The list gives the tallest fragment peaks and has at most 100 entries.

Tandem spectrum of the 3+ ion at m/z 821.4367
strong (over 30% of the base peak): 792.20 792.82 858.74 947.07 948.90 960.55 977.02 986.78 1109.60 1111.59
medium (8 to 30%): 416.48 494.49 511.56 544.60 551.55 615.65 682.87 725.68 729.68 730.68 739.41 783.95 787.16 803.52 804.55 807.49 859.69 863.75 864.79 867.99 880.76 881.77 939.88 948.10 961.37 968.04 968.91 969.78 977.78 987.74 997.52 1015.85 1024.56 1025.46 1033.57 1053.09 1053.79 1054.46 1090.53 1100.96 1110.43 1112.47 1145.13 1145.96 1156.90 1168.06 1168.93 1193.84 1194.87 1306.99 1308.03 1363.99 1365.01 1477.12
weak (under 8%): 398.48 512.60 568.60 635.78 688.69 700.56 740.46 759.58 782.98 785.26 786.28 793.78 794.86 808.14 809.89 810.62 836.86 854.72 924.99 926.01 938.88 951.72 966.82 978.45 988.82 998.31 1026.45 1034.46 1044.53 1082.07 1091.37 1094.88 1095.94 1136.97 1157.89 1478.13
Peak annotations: y4 at 416.48 | y5 at 544.60 | y6 at 615.65 | y7 at 729.68 | y8 at 858.74 | y9 at 986.78 | y11 at 1156.90 | y12++ at 635.78 | y15++ at 792.20 | y21++ at 1090.53 | b5 at 511.56 | b6 at 568.60 | b9 at 880.76 | b12 at 1193.84 | b13 at 1306.99 | b14 at 1363.99 | b15 at 1477.12 | b6-NH3 at 551.55 | b5 M+1 at 512.60 | y7 M+1 at 730.68 | y8 M+1 at 859.69 | b9 M+1 at 881.77 | y9 M+1 at 987.74 | y11 M+1 at 1157.89 | b12 M+1 at 1194.87 | b13 M+1 at 1308.03 | b14 M+1 at 1365.01 | b15 M+1 at 1478.13
Sequence: AVLNIGPSQPSELGIQENAQGLAR, very strong, 99%
Mods: none | Molecular formula: C105H176N32O36 | Monoisotopic mass: 2461.2925 Da | Share of listed intensity explained: 29% | Neutral mass: 2461.288 Da | Order not shown by the fragments: A1-L3, N4-I5, P7-Q9, P10-E12, G21-R24

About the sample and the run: Origin (species): Selaginella moellendorffii. The sample: run type: fraction series; material: green tissue; extract: native protein extract, size exclusion chromatography; fraction: SEC fraction 23. The protein sample was treated with trypsin for digestion. The mass spectrometer was Orbitrap Fusion Lumos. Low-resolution MS/MS; allow 0.5 m/z on fragment masses.